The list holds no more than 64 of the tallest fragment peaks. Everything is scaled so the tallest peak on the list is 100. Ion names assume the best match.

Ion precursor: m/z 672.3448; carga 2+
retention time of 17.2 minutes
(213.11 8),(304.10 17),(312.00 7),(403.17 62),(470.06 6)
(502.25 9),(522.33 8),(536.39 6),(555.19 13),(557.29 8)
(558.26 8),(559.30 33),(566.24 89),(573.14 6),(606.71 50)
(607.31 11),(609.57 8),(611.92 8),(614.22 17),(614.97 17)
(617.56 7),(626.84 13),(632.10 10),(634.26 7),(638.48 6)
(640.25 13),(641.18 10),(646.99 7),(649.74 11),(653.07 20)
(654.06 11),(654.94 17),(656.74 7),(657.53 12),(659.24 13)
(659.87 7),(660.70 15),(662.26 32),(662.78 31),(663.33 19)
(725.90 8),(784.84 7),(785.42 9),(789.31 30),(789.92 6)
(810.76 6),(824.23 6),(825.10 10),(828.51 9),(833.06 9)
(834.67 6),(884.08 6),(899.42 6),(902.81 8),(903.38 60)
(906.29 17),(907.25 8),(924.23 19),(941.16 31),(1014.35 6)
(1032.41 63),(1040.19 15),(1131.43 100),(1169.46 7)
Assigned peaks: 304.10 y2 +ER, 403.17 y3 +V, 502.25 y4 +V, 559.30 y5 +G, 789.31 y7 +DD, 903.38 y8 +N, 1032.41 y9 +E, 1131.43 y10 +V, 566.24 y10²⁺, 213.11 b2 +IV, 555.19 b5 +VEN, 785.42 b7 +DD, 1169.46 b11, 1014.35 y9-H2O, 557.29 y10-H2O²⁺, 606.71 y11-H2O²⁺, 824.23 b8-H2O
Proposed sequence: IVVENDDGVVER
Est. probability: 0.99
Modifications: none
Mass error: +1.6 ppm
Matched intensity: 51%
Cleavages seen: 9 of 11
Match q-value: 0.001
Peptide ends: one end was not made by the enzyme
Order not fixed by the main ion series: I1-V2

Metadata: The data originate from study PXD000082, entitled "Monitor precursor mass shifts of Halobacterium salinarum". Species in the dataset: Halobacterium salinarum and Homo sapiens. Conditions of this sample: strain: NRC-1; material: gas vesicle-depleted cell lysate; medium: complex Halobacterium medium with trace metals (CM+). Cleaved with trypsin. Mass spectrometer LTQ Orbitrap, fragmentation CID. MS2 resolution: low (0.5 m/z tolerance).